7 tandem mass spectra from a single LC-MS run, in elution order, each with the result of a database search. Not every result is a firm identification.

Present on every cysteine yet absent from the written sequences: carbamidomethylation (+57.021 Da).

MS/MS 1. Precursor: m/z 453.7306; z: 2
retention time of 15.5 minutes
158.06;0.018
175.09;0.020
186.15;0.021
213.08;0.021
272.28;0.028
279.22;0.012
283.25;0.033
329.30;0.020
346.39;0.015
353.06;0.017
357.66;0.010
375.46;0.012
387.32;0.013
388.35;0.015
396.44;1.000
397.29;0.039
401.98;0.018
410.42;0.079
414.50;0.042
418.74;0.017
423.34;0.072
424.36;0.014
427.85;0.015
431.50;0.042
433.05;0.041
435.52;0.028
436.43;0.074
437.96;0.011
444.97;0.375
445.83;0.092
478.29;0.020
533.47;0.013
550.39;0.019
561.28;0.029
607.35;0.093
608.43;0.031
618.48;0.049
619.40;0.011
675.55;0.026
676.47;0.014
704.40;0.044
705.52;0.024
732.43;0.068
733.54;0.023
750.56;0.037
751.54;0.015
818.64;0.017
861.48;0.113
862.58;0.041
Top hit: unknown

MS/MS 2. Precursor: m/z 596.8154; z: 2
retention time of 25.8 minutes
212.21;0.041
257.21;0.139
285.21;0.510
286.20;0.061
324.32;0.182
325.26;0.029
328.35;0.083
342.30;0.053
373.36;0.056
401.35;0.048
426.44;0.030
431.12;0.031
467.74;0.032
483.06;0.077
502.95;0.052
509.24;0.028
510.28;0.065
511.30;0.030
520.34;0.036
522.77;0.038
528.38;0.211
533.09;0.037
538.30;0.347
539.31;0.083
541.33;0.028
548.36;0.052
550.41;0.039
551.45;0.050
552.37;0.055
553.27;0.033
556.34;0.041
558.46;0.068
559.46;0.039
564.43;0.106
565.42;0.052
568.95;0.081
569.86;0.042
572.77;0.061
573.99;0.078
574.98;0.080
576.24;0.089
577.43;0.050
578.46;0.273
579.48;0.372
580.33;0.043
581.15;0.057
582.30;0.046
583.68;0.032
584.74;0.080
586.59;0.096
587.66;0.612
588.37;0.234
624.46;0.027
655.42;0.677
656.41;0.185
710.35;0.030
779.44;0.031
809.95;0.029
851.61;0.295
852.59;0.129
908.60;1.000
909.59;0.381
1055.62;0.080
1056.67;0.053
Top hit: HFGPVPPSQGR(me) (almost certain, 99%)
Modifications: methylation on R11; Formula: C54H81N17O14; Precursor error: +1.1 ppm; Intensity explained: 64%; Bond coverage: 5 of 10
Peak assignments: 558.46: y5 | 655.42: y6 | 328.35: y6^2 | 851.61: y8 | 426.44: y8^2 | 908.60: y9 | 1055.62: y10 | 528.38: y10^2 | 285.21: b2 | 342.30: b3 | 538.30: b5 | 541.33: y5-NH3 | 324.32: b3-H2O | 520.34: b5-H2O | 257.21: a2 | 587.66: p-H2O^2 | 539.31: b5 isotope | 656.41: y6 isotope | 852.59: y8 isotope | 909.59: y9 isotope | 1056.67: y10 isotope

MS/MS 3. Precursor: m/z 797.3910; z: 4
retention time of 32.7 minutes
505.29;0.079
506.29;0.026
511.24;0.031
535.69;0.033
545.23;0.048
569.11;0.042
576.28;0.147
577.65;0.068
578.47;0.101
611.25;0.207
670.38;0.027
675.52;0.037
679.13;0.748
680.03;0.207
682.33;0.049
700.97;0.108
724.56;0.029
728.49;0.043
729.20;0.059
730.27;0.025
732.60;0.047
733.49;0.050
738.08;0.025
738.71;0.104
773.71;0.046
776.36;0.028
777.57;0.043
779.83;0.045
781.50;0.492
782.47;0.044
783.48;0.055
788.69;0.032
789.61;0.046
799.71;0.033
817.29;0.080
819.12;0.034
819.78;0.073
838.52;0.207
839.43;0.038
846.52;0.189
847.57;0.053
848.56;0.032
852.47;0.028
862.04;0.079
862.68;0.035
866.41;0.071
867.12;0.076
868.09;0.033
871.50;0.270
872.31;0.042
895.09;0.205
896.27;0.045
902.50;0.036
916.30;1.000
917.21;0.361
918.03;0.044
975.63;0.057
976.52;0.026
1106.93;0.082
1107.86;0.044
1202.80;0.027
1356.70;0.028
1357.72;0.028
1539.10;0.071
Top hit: GGVAGR(me)GGFAQGGHSQGHVVPGGGLEGGGVASQDR (highly likely, 90%)
Modifications: methylation on R6; Formula: C132H208N48O45; Precursor error: -3.6 ppm; Intensity explained: 58%; Bond coverage: 9 of 34
Peak assignments: 505.29: y4 | 576.28: y5 | 675.52: y6 | 789.61: y8 | 846.52: y9 | 975.63: y10 | 1202.80: y13 | 1356.70: y15 | 679.13: y15^2 | 817.29: b18^2 | 916.30: b20^2 | 611.25: b20^3 | 1106.93: b25^2 | 781.50: b26^3 | 871.50: b30^3 | 895.09: b31^3 | 506.29: y4 isotope | 847.57: y9 isotope | 976.52: y10 isotope | 1357.72: y15 isotope

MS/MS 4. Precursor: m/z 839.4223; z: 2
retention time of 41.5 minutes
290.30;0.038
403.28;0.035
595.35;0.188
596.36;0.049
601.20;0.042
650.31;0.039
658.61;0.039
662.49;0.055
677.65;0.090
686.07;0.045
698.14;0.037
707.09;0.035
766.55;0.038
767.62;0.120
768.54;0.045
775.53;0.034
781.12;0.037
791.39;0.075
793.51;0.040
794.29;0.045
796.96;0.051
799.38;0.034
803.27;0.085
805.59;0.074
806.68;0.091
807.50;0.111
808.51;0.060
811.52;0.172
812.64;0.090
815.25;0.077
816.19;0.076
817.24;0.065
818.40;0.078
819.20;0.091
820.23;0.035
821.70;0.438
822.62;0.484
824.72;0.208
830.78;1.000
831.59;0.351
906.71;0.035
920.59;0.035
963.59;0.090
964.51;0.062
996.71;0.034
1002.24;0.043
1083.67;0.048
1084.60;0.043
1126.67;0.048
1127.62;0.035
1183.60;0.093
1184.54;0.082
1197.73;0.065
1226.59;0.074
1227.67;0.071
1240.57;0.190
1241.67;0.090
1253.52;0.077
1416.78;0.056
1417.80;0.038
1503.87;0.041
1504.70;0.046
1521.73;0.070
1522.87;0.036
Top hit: GSYLGGYSAGR(me)GIYSR (almost certain, 99%)
Modifications: methylation on R11; Formula: C74H112N22O23; Precursor error: +1.8 ppm; Intensity explained: 49%; Bond coverage: 8 of 15
Peak assignments: 595.35: y5 | 822.62: y7 | 686.07: y13^2 | 767.62: y14^2 | 698.14: b7 | 1083.67: b11 | 1253.52: b13 | 1416.78: b14 | 1503.87: b15 | 805.59: y7-NH3 | 963.59: y9-NH3 | 1126.67: y10-NH3 | 1183.60: y11-NH3 | 1240.57: y12-NH3 | 290.30: b3-H2O | 403.28: b4-H2O | 830.78: p-H2O^2 | 596.36: y5 isotope | 964.51: y9-NH3 isotope | 1127.62: y10-NH3 isotope | 1184.54: y11-NH3 isotope | 1241.67: y12-NH3 isotope | 1417.80: b14 isotope | 1504.70: b15 isotope

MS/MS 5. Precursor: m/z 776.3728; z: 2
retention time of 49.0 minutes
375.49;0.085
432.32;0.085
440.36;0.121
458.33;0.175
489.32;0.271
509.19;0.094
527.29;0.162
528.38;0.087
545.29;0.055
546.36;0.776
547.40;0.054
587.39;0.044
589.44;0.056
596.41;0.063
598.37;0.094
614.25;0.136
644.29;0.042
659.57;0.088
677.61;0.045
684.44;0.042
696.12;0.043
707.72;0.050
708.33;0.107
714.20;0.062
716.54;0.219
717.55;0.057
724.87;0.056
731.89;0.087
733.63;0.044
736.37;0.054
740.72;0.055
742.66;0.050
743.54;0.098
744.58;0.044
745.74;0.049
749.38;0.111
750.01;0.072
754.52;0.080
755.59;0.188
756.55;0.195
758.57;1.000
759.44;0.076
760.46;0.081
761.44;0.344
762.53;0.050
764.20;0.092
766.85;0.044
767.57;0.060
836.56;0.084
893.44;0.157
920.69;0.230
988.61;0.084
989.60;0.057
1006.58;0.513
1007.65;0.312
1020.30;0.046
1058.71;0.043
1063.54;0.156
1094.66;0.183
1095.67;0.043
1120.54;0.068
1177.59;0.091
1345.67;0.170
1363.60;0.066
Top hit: (pyro)-QSSATSSFGGLGGGSVR(me) (almost certain, 99%)
Modifications: cyclisation to pyroglutamate on the N-terminus and methylation on R17; Formula: C64H102N20O25; Precursor error: -0.9 ppm; Intensity explained: 64%; Bond coverage: 12 of 16
Peak assignments: 375.49: y3 | 432.32: y4 | 489.32: y5 | 546.36: y6 | 659.57: y7 | 716.54: y8 | 920.69: y10 | 1007.65: y11 | 1094.66: y12 | 598.37: y13^2 | 677.61: y15^2 | 458.33: b5 | 545.29: b6 | 836.56: b9 | 893.44: b10 | 1006.58: b11 | 1063.54: b12 | 1120.54: b13 | 1177.59: b14 | 1363.60: b16 | 755.59: y9-H2O | 756.55: y9-NH3 | 440.36: b5-H2O | 527.29: b6-H2O | 614.25: b7-H2O | 761.44: b8-H2O | 988.61: b11-H2O | 1345.67: b16-H2O | 767.57: p-H2O^2 | 547.40: y6 isotope | 717.55: y8 isotope | 1095.67: y12 isotope

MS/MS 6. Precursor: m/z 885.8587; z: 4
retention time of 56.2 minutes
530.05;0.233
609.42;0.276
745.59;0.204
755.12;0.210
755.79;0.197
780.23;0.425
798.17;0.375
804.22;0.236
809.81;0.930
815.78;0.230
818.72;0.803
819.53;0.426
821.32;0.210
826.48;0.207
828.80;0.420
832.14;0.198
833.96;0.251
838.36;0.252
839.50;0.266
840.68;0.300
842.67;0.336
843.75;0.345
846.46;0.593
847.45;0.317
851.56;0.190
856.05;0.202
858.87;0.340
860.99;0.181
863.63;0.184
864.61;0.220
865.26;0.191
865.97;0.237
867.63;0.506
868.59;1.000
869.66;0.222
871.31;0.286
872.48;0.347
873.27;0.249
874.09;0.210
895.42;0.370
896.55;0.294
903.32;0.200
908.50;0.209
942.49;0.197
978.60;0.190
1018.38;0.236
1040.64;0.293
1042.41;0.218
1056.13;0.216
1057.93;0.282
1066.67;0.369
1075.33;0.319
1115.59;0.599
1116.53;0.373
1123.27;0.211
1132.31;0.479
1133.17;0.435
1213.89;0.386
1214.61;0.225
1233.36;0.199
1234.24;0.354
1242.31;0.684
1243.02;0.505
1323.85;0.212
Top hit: GGYYGAGR(me)GSYGGFDDYGGYNNYGYGNDGFDDR (highly likely, 90%)
Modifications: methylation on R8; Formula: C156H198N42O55; Precursor error: +2.0 ppm; Intensity explained: 23%; Bond coverage: 8 of 32
Peak assignments: 838.36: y7 | 895.42: y8 | 1115.59: y10 | 798.17: b16^2 | 1018.38: b20^2 | 1075.33: b21^2 | 1132.31: b22^2 | 1213.89: b23^2 | 1242.31: b24^2 | 1323.85: b25^2 | 821.32: y7-NH3 | 609.42: y5 or b13^2 | 1116.53: y10 isotope

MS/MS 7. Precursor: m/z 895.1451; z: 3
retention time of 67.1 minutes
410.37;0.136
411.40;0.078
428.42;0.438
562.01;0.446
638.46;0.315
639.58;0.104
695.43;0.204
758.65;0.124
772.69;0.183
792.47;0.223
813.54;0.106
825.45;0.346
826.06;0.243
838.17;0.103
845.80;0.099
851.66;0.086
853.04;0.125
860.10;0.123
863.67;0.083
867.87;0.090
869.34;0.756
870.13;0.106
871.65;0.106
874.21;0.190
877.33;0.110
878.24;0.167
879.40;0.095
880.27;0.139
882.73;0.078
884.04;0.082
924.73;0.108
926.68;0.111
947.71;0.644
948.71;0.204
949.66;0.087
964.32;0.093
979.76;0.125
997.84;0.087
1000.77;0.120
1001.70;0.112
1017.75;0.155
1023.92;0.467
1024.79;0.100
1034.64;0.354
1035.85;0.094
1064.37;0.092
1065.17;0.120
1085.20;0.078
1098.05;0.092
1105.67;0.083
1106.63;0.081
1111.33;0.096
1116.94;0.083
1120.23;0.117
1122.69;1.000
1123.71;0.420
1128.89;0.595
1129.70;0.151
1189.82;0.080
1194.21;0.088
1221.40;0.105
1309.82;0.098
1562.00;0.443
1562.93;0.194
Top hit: GGGAGQPLPLVSPPFSVPVQNGAQPPSK (highly likely, 90%)
Modifications: none; Formula: C121H191N33O36; Precursor error: +0.2 ppm; Intensity explained: 63%; Bond coverage: 8 of 27
Peak assignments: 428.42: y4 | 926.68: y9 | 1122.69: y11 | 562.01: y11^2 | 825.45: y16^2 | 869.34: y17^2 | 1023.92: y20^2 | 1221.40: y24^2 | 638.46: b8 | 947.71: b11 | 1034.64: b12 | 1562.00: b17 | 1000.77: b21^2 | 1105.67: y11-NH3 | 860.10: y17-H2O^2 | 1017.75: b12-NH3 | 772.69: b17-H2O^2 | 410.37: b6-H2O or y4-H2O | 1128.89: y22^2 or b24^2 | 639.58: b8 isotope | 948.71: b11 isotope | 1123.71: y11 isotope | 1562.93: b17 isotope

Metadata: The analysed material came from Homo sapiens. Sample conditions: material: colon tumour tissue, pooled from 10 patients; clinical group: colorectal cancer stage II and III. Proteins were digested with trypsin. MS instrument: LTQ Orbitrap Velos | fragmentation: CID. Fragment tolerance: 0.5 m/z.